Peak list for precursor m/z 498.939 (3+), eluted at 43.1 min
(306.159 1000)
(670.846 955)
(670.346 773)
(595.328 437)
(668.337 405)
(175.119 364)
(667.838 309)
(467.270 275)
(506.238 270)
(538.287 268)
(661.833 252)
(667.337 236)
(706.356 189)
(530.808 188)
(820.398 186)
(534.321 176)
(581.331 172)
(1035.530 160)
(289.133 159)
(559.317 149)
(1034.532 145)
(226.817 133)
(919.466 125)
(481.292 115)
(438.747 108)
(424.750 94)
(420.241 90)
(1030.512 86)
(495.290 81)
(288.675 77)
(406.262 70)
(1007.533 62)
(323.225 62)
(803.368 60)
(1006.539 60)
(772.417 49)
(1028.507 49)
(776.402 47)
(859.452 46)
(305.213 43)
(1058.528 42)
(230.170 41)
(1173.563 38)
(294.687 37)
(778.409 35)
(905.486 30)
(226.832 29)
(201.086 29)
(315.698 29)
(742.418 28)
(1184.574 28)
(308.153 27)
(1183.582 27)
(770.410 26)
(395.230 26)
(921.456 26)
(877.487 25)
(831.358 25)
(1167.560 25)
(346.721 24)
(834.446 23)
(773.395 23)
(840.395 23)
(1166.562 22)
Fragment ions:
mz,ion
175.119,y1
306.159,y2
506.238,y4
706.356,y6
820.398,y7
919.466,y8
538.287,y9^2
420.241,b1
288.675,b2^2
395.230,b4^2
438.747,b5^2
495.290,b6^2
530.808,b7^2
595.328,b8^2
289.133,y2-17
803.368,y7-17
559.317,b2-17
859.452,b5-17
201.086,int AE
305.213,intact tag
Sequences that fit:
* (+304.21)-DRVNSIAEMR | 0.99
Matched intensity: 42%; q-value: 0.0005; Measured neutral mass: 1493.795 Da; Stretches of unproven order: none

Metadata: Proteins were cut into peptides with trypsin. Data were collected on Orbitrap Fusion Lumos.